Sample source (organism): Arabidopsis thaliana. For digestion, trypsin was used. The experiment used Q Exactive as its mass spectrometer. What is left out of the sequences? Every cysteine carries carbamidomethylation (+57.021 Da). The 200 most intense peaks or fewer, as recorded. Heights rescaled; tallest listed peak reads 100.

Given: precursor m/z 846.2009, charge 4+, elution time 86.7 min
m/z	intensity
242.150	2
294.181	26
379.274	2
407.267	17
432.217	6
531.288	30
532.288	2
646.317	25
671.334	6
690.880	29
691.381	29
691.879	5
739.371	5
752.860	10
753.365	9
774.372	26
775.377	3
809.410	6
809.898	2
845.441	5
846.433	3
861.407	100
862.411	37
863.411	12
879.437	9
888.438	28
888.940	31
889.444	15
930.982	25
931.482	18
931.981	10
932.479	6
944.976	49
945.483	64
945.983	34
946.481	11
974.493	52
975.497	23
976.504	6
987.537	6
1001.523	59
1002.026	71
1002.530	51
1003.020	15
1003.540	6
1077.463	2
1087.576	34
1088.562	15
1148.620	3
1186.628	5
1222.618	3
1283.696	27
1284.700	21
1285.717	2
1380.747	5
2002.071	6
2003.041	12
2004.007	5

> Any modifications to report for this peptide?
No modifications to list.

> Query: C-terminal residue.
Arginine, R.

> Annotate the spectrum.
y3 +QER (432.217); y4 +V (531.288); y5 +D (646.317); y6 +Q (774.372); y7 +S (861.407); y8 +L (974.493); y9 +I (1087.576); y10 +V (1186.628); y11 +P (1283.696); y12 +P (1380.747); y12++ (690.880); b3 +GLA (242.150); b12++ (671.334); b13++ +Y (752.860); b14++ +L (809.410); b16++ +TG (888.438); b17++ +L (944.976); b18 +L (2002.071); b18++ (1001.523); b16-H2O++ (879.437); int(PPV) (294.181); int(LPPV) (407.267); y4 13C (532.288); y12++ 13C (691.381); y12++ 13C2 (691.879); b13++ 13C (753.365); y6 13C (775.377); y7 13C (862.411); y7 13C2 (863.411); b16++ 13C (888.940); b16++ 13C2 (889.444); b17++ 13C (945.483); b17++ 13C2 (945.983); b17++ 13C3 (946.481); y8 13C (975.497); y8 13C2 (976.504); b18++ 13C (1002.026); b18++ 13C2 (1002.530); y11 13C (1284.700)

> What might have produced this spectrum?
- GLAFTDKERDAHYLTGLLPPVILSQDVQER: 0.99